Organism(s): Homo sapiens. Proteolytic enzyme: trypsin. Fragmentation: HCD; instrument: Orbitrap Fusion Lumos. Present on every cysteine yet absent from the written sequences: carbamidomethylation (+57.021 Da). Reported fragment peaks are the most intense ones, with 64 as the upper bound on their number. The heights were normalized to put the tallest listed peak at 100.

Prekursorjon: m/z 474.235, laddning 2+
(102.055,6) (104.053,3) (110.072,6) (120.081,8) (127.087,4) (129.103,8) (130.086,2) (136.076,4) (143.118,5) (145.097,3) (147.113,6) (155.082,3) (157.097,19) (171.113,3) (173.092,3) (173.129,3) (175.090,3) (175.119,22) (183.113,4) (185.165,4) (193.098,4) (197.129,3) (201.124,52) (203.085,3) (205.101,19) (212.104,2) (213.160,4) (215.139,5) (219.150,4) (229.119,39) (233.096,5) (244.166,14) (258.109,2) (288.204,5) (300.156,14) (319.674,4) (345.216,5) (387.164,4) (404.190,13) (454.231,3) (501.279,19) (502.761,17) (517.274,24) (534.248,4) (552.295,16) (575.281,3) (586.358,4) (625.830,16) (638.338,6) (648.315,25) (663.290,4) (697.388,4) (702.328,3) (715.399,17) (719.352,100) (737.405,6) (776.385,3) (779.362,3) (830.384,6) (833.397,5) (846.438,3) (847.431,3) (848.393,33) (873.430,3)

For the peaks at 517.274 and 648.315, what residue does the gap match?
gap=131.041; residue=methionine (M); residue mass=131.040

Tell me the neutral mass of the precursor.
946.455 Da, where the mass equals 2 times (m/z − 1.00728).

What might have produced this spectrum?
VEAMLNDR (99%)

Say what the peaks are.
102.055 is imm(E), 104.053 is imm(M), 175.090 is internal AM-CO, 175.119 is y1, 201.124 is a2, 203.085 is internal AM, 229.119 is b2, 300.156 is b3, 387.164 is y3-NH3, 404.190 is y3, 517.274 is y4, 648.315 is y5, 702.328 is y6-NH3, 719.352 is y6, 830.384 is y7-H2O, 848.393 is y7

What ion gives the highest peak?
m/z 719.352 is labelled y6, which refers to the last 6 residues (AMLNDR), charge 1+.